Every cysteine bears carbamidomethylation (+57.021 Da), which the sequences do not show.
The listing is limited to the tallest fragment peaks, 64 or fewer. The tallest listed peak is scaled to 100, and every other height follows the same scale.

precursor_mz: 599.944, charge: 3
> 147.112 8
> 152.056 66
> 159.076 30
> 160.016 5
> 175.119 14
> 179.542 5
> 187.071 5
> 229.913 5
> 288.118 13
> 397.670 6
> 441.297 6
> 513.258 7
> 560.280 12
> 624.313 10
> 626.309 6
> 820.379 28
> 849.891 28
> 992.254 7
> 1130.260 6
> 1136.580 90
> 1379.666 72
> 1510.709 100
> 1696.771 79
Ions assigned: y1 = 175.12, y5 = 624.31, y9 = 1136.58, y10++ = 626.31, y11 = 1379.67, y12 = 1510.71, y13++ = 820.38, y14 = 1696.77, b2 = 159.08, b3 = 288.12, y9-NH3++ = 560.28, internal GE = 187.07
Assignment: TGEMQDLRNEYNTAR
Confidence: very strong
Formula: C72H116N24O28S
Matched intensity: 76%
Bond coverage: 8 of 14
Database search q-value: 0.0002
Order taken from the database: L7-E10, Y11-A14

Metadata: This sample is of Caenorhabditis elegans origin. The sample: material: whole worm lysate, RNA bait pulldown; time: gravid adult; medium: NGM plates with E. coli HB101. Proteins were proteolysed with trypsin. The mass spectrometer was Q Exactive. The software merged each recognised isotope cluster into one peak at charge 1.